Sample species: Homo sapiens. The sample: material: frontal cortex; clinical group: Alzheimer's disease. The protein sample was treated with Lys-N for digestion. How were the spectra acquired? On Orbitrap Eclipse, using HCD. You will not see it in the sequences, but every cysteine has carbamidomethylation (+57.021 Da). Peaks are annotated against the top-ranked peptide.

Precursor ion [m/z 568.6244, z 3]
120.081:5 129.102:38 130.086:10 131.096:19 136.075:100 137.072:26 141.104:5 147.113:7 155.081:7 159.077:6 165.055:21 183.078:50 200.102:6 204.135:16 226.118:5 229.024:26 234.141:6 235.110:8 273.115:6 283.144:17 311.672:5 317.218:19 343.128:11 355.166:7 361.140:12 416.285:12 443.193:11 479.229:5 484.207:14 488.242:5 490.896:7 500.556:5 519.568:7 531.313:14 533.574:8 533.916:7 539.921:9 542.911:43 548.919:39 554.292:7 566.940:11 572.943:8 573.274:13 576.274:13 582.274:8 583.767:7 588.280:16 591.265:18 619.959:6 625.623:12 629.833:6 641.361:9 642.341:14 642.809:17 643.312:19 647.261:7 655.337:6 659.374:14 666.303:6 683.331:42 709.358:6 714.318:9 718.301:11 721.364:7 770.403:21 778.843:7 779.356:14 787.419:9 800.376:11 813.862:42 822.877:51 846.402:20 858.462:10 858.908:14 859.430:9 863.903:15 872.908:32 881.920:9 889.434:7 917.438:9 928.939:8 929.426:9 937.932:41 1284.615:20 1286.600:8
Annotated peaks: -
Top hit: unknown
Precursor neutral mass: 1702.851 Da